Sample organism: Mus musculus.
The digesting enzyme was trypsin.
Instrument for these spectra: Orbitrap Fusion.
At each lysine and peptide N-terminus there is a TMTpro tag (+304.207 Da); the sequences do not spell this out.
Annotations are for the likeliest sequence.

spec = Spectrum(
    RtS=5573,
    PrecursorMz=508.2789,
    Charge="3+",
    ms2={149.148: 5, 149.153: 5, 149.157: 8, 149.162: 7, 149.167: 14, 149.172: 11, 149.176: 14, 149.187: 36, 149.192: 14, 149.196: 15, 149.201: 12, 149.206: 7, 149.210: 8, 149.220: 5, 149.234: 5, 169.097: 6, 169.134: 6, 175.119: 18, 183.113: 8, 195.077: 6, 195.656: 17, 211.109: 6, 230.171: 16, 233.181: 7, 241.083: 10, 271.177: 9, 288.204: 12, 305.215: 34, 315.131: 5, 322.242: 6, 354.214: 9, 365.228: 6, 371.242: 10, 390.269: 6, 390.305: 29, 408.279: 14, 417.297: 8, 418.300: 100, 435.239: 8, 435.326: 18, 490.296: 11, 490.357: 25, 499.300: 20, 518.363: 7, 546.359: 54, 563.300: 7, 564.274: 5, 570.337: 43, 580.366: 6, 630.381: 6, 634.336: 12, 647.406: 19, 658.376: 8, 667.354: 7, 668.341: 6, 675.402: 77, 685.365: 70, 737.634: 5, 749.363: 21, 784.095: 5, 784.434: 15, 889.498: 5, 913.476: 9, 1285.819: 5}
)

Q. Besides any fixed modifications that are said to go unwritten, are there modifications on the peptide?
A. Yes, specifically oxidation on M8.

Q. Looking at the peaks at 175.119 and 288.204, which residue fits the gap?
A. The spacing of 113.085 matches leucine or isoleucine (L/I), whose residue mass is 113.084.

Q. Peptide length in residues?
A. 10 residues long.

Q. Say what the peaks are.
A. 175.119: y1 | 288.204: y2 | 435.239: y3 | 563.300: y4 | 634.336: y5 | 749.363: y6 | 418.300: b1 | 546.359: b2 | 675.402: b3 | 889.498: b5 | 271.177: y2-NH3 | 371.242: y3-CH4SO | 499.300: y4-CH4SO | 570.337: y5-CH4SO | 685.365: y6-CH4SO | 784.434: y7-CH4SO | 913.476: y8-CH4SO | 658.376: b3-NH3 | 390.305: a1 | 518.363: a2 | 647.406: a3 | 315.131: int DAQ | 305.215: tag ion

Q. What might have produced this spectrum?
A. IQEVDAQM(ox)LR
Confidence: 99%

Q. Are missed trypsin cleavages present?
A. None.

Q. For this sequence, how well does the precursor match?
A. The m/z should be 508.2788 in theory, so the error is +0.2 ppm.